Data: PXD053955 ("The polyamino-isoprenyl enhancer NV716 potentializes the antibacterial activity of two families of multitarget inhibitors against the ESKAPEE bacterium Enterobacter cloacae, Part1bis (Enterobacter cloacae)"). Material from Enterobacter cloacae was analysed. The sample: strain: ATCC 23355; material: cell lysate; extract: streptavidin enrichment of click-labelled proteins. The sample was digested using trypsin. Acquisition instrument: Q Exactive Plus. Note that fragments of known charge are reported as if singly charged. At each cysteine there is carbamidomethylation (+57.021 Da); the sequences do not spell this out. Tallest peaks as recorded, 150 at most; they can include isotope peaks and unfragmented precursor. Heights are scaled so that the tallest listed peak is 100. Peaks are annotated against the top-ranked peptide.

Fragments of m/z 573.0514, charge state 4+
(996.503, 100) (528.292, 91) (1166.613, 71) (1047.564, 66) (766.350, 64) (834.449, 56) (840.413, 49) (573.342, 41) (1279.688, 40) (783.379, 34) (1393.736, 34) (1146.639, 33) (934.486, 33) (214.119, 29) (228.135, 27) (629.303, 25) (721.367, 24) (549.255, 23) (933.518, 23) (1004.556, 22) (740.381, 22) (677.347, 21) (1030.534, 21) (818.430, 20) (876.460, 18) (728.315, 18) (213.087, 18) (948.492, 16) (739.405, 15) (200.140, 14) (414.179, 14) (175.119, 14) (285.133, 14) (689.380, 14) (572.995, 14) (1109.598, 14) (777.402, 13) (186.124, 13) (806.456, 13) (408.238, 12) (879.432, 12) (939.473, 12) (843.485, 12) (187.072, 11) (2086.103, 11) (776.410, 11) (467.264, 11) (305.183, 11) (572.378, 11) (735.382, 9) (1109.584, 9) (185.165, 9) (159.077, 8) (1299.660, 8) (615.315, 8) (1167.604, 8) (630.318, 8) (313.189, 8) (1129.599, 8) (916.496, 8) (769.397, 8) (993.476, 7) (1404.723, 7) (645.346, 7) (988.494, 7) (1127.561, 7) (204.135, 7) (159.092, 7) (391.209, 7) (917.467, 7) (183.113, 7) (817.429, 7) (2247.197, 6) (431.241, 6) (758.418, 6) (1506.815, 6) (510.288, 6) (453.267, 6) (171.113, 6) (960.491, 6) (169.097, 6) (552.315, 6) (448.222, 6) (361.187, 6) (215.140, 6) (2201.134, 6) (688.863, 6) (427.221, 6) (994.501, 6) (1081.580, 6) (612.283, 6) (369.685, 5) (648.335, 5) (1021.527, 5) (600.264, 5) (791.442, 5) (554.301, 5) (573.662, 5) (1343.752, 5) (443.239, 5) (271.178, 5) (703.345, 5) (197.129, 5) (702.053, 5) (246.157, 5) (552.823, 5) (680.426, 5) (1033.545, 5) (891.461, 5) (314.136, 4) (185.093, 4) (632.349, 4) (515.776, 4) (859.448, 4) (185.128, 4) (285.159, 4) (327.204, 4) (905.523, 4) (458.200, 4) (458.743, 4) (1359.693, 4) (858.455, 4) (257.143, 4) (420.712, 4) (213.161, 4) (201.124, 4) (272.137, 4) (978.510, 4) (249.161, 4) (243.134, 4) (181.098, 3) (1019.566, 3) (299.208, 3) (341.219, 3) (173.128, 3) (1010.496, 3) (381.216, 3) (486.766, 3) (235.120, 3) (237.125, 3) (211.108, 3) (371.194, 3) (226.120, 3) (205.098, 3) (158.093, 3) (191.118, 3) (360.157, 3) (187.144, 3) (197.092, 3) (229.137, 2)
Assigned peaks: 159.077 is a2+, 186.124 is y2-H2O+, 187.072 is b2+, 204.135 is y2+, 228.135 is int. GIG, 229.137 is int. GIG isotope, 285.159 is int. NLG, 305.183 is y3+, 327.204 is int. GIGV, 341.219 is int. INL, 420.712 is y7++, 458.200 is b4+, 549.255 is y5+, 612.283 is b6+, 677.347 is y6+, 688.863 is y13-NH3++, 766.350 is b7-NH3+, 783.379 is b7+, 840.413 is y7+, 859.448 is y16-NH3++, 879.432 is b8-NH3+, 916.496 is y17++, 939.473 is y8+, 993.476 is b9-NH3+, 996.503 is y9+, 1010.496 is b9+, 1109.584 is y10+, 1166.613 is y11+, 1279.688 is y12+, 1393.736 is y13+, 1506.815 is y14+, 2086.103 is y19-NH3+, 2201.134 is y20-NH3+
Proposed peptide: ADDRPGK[Carbamyl]INLGIGVYKDETGK [90%]
PTMs: carbamylation on K7 | Chemical formula: C98H161N29O34 | Calculated monoisotopic mass: 2288.1761 Da | Error: +0.2 ppm | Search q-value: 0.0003 | Observed mass: 2288.176 Da | Order taken from the database: A1-D2, D3-R4, P5-G6, D17-E18, G20-K21